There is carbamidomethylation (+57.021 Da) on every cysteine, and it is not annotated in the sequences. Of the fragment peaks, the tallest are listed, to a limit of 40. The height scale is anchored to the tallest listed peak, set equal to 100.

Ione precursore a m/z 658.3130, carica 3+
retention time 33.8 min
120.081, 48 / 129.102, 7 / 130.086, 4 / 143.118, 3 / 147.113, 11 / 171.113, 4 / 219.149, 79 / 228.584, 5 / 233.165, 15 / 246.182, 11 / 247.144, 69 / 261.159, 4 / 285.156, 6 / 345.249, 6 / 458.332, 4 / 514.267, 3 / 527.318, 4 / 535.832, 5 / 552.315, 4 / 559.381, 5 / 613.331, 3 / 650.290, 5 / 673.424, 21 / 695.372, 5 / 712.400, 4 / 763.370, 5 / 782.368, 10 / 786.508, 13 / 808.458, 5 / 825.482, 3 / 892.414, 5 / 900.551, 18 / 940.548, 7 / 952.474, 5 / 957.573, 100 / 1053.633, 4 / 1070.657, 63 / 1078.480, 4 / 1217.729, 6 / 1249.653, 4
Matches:
* DGPHGSVLEEGLDDYLTR | 0.90
Mods: none
Calculated monoisotopic mass: 1971.9174 Da
Mass error: -0.1 ppm
Bonds covered: 7 of 17
Taxon: Homo sapiens
Precursor neutral mass: 1971.917 Da
What each peak is: y6 at 782.37 | y8 at 952.47 | b8 at 763.37 | b7 at 650.29 | b9 at 892.41 | y4 at 552.32 | b11 at 1078.48
Likely also present: VFIGNLNTLVVK (2+), giving y1 at 147.11 | y2 at 246.18 | b2 at 247.14 | y3 at 345.25 | y4 at 458.33 | y5 at 559.38 | y6 at 673.42 | y7 at 786.51 | y8 at 900.55 | y9 at 957.57 | y10 at 1070.66 | y11 at 1217.73

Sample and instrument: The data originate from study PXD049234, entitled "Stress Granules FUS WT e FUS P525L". Organism: Homo sapiens. Experimental condition: material: stress granule immunoprecipitate; genotype: FUS P525L; treatment: anti-GFP pull-down (GFP-G3BP1); stress: sodium arsenite 0.5 mM. Digestion: trypsin. Precursors were fragmented using HCD; instrument: Orbitrap Exploris 480.